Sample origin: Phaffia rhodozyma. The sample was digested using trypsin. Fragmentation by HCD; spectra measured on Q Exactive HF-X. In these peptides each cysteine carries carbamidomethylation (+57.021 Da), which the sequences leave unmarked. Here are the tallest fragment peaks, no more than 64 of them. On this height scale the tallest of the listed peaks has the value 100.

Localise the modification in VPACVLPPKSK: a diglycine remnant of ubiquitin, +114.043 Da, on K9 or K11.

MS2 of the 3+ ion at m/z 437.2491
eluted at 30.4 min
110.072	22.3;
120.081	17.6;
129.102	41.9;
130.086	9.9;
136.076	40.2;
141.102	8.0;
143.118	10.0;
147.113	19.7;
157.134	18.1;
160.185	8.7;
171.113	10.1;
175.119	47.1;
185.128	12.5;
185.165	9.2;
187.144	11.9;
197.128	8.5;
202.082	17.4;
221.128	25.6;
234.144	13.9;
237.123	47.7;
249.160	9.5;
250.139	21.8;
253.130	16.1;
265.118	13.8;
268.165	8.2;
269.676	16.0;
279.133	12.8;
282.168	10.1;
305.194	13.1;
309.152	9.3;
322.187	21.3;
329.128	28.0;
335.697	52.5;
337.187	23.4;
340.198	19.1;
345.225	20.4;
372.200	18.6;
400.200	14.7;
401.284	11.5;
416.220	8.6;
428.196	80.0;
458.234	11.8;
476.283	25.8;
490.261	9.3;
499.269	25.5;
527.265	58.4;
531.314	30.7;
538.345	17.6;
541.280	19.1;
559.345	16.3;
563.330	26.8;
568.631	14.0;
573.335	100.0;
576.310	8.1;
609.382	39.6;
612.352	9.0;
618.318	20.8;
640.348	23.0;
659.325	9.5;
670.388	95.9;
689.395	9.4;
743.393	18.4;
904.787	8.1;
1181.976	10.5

Modified at K9: VPACVLPPK(gg)SK. Looking at y1 at 147.113 and y2 at 234.144, the match is with K9, not with K11.

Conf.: very strong, 99%
Annotated peaks: [(147.113, "y1"), (234.144, "y2"), (476.283, "y3"), (573.335, "y4"), (670.388, "y5"), (335.697, "y5²⁺"), (197.128, "b2"), (268.165, "b3"), (428.196, "b4"), (527.265, "b5"), (640.348, "b6"), (129.102, "y1-H2O"), (130.086, "y1-NH3"), (400.200, "a4"), (499.269, "a5"), (612.352, "a6"), (329.128, "int PAC"), (541.280, "int PACVL")]